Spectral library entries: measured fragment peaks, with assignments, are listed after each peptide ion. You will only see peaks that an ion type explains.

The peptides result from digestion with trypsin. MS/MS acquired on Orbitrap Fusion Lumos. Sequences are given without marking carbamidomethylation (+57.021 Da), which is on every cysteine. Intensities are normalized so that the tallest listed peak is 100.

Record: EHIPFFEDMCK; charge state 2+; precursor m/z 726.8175
110.071 : 3 [imm(H)] | 120.081 : 1 [imm(F)] | 129.102 : 1 [y1-H2O] |
130.086 : 1 [y1-NH3] | 133.043 : 2 [imm(C(cam))] | 147.113 : 2 [y1] |
217.133 : 4 [internal PF-CO] | 223.155 : 3 [internal HI-CO] | 239.114 : 3 [a2] |
245.128 : 7 [internal PF] | 249.098 : 50 [b2-H2O] | 251.149 : 2 [internal HI] |
267.108 : 100 [b2] | 277.117 : 1 [internal FE] | 289.133 : 2 [y2-H2O] |
292.078 : 2 [internal MC] | 295.143 : 1 [internal FF] | 307.143 : 11 [y2] |
362.182 : 9 [b3-H2O] | 380.192 : 53 [b3] | 392.144 : 4 [internal FED] |
392.197 : 5 [internal PFF] | 438.183 : 10 [y3] | 521.240 : 8 [internal PFFE] |
539.209 : 2 [internal FFED] | 553.210 : 11 [y4] | 636.265 : 20 [internal PFFED] |
664.239 : 2 [y5-H2O] | 682.251 : 8 [y5] | 767.306 : 5 [internal PFFEDM] |
829.319 : 13 [y6] | 976.388 : 8 [y7] | 1055.431 : 4 [y8-H2O] |
1073.440 : 77 [y8] | 1186.523 : 8 [y9]
P(correct): 0.99

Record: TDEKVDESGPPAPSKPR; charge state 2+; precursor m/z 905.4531
102.055 : 1 [imm(E)] | 112.087 : 1 [imm(R-NH3)] | 129.113 : 2 [imm(R)] |
175.118 : 4 [y1] | 189.086 : 4 [a2] | 195.112 : 1 [internal PP] |
216.133 : 1 [internal SK] | 217.081 : 18 [b2] | 240.134 : 24 [internal EK-H2O] |
245.076 : 4 [internal DE] | 254.160 : 1 [y2-H2O] | 255.144 : 3 [y2-NH3] |
258.143 : 6 [internal EK] | 266.150 : 2 [internal PPA] | 272.171 : 22 [y2] |
313.186 : 6 [internal PSK] | 339.201 : 2 [internal EKV-H2O] | 343.197 : 1 [internal KVD] |
346.124 : 18 [b3] | 355.157 : 1 [internal DEK-H2O] | 357.212 : 4 [internal EKV] |
373.174 : 1 [internal DEK] | 400.265 : 3 [y3] | 456.208 : 3 [b4-H2O] |
472.239 : 6 [internal DEKV] | 474.218 : 9 [b4] | 487.297 : 2 [y4] |
545.292 : 2 [a5] | 555.275 : 15 [b5-H2O] | 567.325 : 4 [y5-NH3] |
573.286 : 25 [b5] | 578.331 : 7 [internal PPAPSK] | 584.351 : 45 [y5] |
655.390 : 4 [y6] | 668.847 : 2 [y13²⁺] | 688.315 : 17 [b6] |
752.440 : 16 [y7] | 788.409 : 6 [y15-H2O²⁺] | 788.893 : 6 [y15-NH3²⁺] |
799.346 : 2 [b7-H2O] | 817.354 : 3 [b7] | 832.466 : 5 [y8-NH3] |
849.493 : 59 [y8] | 889.489 : 2 [y9-NH3] | 961.408 : 3 [b9] |
976.516 : 2 [y10-NH3] | 993.545 : 62 [y10] | 1104.577 : 5 [y11-H2O] |
1105.566 : 6 [y11-NH3] | 1122.586 : 42 [y11] | 1220.593 : 8 [y12-NH3] |
1226.553 : 6 [b12] | 1237.614 : 100 [y12] | 1336.680 : 56 [y13] |
1464.776 : 20 [y14] | 1538.731 : 2 [b15] | 1593.823 : 26 [y15] |
1809.894 : 84 [parent]
P(correct): 0.99

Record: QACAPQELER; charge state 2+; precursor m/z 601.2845
101.071 : 2 [a1] | 133.043 : 10 [imm(C(cam))] | 172.108 : 7 [a2] |
175.119 : 8 [y1] | 182.092 : 9 [b2-H2O] | 183.076 : 3 [b2-NH3] |
200.103 : 5 [b2] | 204.080 : 2 [internal AC-CO] | 226.118 : 3 [internal PQ] |
232.074 : 2 [internal AC] | 304.162 : 3 [y2] | 342.123 : 6 [b3-H2O] |
343.106 : 23 [b3-NH3] | 355.160 : 3 [internal PQE] | 360.132 : 5 [b3] |
413.155 : 5 [b4-H2O] | 417.244 : 5 [y3] | 546.287 : 6 [y4] |
657.322 : 1 [y5-NH3] | 674.345 : 6 [y5] | 753.383 : 1 [y6-H2O] |
754.370 : 5 [y6-NH3] | 767.307 : 2 [b7-H2O] | 771.397 : 100 [y6] |
842.434 : 21 [y7] | 985.440 : 3 [y8-NH3] | 1002.464 : 34 [y8] |
1073.502 : 7 [y9]
P(correct): 0.99